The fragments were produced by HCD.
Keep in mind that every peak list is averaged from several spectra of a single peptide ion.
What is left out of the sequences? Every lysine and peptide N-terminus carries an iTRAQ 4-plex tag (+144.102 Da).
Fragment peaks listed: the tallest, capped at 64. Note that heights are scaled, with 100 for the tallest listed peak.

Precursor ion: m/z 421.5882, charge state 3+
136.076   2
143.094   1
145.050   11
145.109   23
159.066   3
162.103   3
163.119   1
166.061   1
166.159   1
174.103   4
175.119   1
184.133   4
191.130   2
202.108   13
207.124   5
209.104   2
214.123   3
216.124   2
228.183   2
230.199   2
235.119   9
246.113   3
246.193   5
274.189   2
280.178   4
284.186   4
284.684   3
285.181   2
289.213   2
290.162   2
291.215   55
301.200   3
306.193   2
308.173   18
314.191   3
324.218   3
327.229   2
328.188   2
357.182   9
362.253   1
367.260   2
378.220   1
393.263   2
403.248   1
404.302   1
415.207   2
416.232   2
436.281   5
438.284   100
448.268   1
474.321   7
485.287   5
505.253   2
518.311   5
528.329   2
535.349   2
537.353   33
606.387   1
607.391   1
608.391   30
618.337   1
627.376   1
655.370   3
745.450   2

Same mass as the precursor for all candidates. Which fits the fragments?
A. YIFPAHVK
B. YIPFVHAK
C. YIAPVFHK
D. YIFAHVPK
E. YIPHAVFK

Answer E: YIPHAVFK.

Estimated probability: 99%
Matched peaks:
  291.215 y1
  438.284 y2
  537.353 y3
  608.391 y4
  745.450 y5
  308.173 b1
  518.311 b3
  655.370 b4
  328.188 b4^2
  274.189 y1-NH3
  403.248 b2-H2O
  280.178 a1
  393.263 a2
  627.376 a4
  207.124 internal-PH-CO
  209.104 internal-HA
  235.119 internal-PH
  136.076 imm. Y
  145.109 intact tag